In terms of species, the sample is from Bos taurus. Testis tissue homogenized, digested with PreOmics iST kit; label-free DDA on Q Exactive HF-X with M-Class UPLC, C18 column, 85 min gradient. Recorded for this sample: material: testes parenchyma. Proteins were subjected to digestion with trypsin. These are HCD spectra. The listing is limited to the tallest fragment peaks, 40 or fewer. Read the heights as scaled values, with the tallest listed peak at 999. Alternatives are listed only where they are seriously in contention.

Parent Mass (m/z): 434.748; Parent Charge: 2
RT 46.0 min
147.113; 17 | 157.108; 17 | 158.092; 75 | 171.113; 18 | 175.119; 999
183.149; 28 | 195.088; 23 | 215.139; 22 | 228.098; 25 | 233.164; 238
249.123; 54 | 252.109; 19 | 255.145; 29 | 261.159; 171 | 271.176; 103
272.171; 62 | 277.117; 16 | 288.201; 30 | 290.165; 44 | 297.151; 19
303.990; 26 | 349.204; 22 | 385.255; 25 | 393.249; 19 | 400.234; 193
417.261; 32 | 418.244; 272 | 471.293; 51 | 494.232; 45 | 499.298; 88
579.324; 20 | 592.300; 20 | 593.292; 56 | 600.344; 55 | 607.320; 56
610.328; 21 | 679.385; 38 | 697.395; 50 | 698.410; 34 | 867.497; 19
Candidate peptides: {"[+42.0106]-AGGAVPNLK": "probable, 90%"}
Chemical formula: C38H65N11O12 | Matched intensity: 4% | Cleavages seen: 4 of 8 | Source protein: Fetal and adult testis-expressed transcript protein homolog (FATE1, Q95LA0) | Protein positions: 2-10 | Protein's organism: Bos taurus | Measured neutral mass: 867.481 Da
Annotated peaks: 147.113 is y1 | 471.293 is y4 | 698.410 is y7 | 228.098 is b3